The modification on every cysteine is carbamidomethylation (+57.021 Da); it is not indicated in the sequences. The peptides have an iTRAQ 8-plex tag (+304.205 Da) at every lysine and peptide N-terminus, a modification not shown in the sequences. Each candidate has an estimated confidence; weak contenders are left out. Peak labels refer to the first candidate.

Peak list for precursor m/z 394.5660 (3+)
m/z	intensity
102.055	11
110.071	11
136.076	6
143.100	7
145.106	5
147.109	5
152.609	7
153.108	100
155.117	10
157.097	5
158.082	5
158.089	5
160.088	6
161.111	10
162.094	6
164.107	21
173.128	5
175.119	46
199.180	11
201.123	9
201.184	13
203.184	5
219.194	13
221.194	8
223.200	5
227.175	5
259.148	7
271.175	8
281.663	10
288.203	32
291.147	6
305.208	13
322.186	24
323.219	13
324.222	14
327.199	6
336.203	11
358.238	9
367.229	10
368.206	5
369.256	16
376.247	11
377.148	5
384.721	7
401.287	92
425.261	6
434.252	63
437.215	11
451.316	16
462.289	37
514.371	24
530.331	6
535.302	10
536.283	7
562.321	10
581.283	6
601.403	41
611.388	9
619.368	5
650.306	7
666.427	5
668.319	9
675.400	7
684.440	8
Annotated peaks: y1 at 175.119; y2-NH3 at 271.175; y2 at 288.203; y3 at 401.287; b1 at 434.252; y4 at 514.371; y5 at 601.403; b3-H2O at 650.306; b3 at 668.319; y6-CH4SO at 684.440
Call: Q[Deamidated]M[Oxidation]SLLLR (prob. 0.99)
Modifications: deamidation on Q1 and oxidation on M2
Calculated monoisotopic mass: 1180.6792 Da
Matched intensity: 36%
Bond coverage: 6 of 6
Order taken from the database: none

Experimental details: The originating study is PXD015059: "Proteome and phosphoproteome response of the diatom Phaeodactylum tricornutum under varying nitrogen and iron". The specimen is from Phaeodactylum tricornutum. Sample conditions: material: cells. Proteolytic enzyme: trypsin. The measurements were made on LTQ Orbitrap Velos.